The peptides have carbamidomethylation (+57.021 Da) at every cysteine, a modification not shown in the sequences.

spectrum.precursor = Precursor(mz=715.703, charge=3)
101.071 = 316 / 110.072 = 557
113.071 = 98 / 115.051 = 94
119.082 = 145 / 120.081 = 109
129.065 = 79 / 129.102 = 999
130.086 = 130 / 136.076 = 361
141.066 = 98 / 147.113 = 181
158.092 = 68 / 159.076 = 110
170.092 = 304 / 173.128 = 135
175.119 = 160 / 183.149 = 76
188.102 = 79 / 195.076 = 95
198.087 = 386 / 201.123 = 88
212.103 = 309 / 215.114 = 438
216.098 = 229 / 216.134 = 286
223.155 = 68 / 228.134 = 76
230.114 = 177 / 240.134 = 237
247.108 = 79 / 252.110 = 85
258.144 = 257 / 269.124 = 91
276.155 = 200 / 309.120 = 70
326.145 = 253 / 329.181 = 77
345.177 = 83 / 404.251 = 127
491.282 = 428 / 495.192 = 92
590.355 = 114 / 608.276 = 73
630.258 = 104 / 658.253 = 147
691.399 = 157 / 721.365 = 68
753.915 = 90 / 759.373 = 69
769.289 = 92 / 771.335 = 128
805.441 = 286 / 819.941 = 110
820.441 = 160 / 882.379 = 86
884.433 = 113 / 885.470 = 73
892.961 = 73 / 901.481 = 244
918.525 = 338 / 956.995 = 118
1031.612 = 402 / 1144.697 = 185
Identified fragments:
  101.071 immonium Q
  110.072 immonium H
  115.051 b2
  129.102 y1-H2O
  130.086 y1-NH3
  136.076 immonium Y
  141.066 int GT-H2O
  147.113 y1
  159.076 int GT
  173.128 int TV-CO
  188.102 a3
  198.087 b3-H2O
  201.123 int TV
  212.103 int TQ-H2O
  216.098 b3
  216.134 int SK
  228.134 int LN
  230.114 int TQ
  252.110 int NH
  258.144 y2-H2O
  276.155 y2
  326.145 b4-H2O
  329.181 int LNT
  345.177 int SKE
  404.251 y3
  491.282 y4
  495.192 int DQNH
  590.355 y5
  691.399 y6
  753.915 y13-NH3++
  805.441 y7
  819.941 y14++
  820.441 y14++ isotope
  892.961 y15-NH3++
  901.481 y15++
  918.525 y8
  956.995 y16-NH3++
  1031.612 y9
  1144.697 y10
Suggested sequence: GGTQYDQNHIILNTVSKEK
Conf.: 99%
Backbone bonds with an ion: 14 of 18
Source protein: Beta/gamma crystallin domain-containing protein 1 (CRYBG1, Q9Y4K1)
Location: 2101-2119
Protein's organism: Homo sapiens
Order not shown by the fragments: D6-H9

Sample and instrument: The sample was obtained from Homo sapiens. The sample: material: peripheral blood mononuclear cells; treatment: untreated control; extract: nuclear proteins; method: Q Exactive LC-MS/MS. The protease here was trypsin. MS/MS fragmentation: HCD.